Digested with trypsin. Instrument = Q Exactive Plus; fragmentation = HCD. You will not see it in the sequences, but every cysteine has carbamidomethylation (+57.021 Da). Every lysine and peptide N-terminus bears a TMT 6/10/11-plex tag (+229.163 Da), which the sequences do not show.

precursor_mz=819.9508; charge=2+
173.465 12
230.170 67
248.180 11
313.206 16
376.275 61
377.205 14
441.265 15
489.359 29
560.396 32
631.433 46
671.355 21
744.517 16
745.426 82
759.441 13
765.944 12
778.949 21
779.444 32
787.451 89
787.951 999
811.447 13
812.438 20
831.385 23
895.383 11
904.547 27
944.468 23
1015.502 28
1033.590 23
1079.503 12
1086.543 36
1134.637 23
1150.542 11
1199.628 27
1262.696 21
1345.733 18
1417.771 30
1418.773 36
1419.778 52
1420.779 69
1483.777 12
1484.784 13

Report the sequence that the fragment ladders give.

The precursor appears at m/z 819.9508 with charge 2+; its neutral mass is 1637.887 Da.

The y-ion series, read from the C-terminus, with a start of 19.018 (water plus a proton):
y1 376.275: +357.257 = K(+229.16)
y2 489.359: +113.084 = L/I
y3 560.396: +71.037 = A
y4 631.433: +71.037 = A
y5 744.517: +113.084 = L/I
y6 904.547: +160.030 = C(+57.02)
y7 1033.590: +129.043 = E
y8 1134.637: +101.047 = T
y9 1262.696: +128.059 = Q
MH+ minus the last y ion: 376.20 = M(+15.99) with the terminal +229.16

b ions read from the N-terminal end; the starting point is a proton (1.007):
b1 377.205: +376.198 = M(+15.99) with the terminal +229.16
b? 895.383: +518.178 = a gap of unknown composition
b? 1079.503: +184.120 = a gap consistent with A + L/I
b? 1150.542: +71.039 = A
Last b -> MH+ - H2O (whole peptide): 470.34 = a gap consistent with K(+229.16) + L/I

Record: peptide M(+15.99)QTECIAALK, matched; mass 1637.889 Da, calculated. These steps cannot tell L from I.

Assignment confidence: 0.99
What each peak is: 230.17 = cleaved tag, 376.28 = y1, 377.21 = b1, 441.27 = b2-64, 489.36 = y2, 560.40 = y3, 631.43 = y4, 671.36 = b4-64, 744.52 = y5, 787.95 = prec-64^2+, 831.39 = b5-64, 895.38 = b5, 904.55 = y6, 944.47 = b6-64, 1015.50 = b7-64, 1033.59 = y7, 1079.50 = b7, 1086.54 = b8-64, 1134.64 = y8, 1150.54 = b8, 1199.63 = b9-64, 1262.70 = y9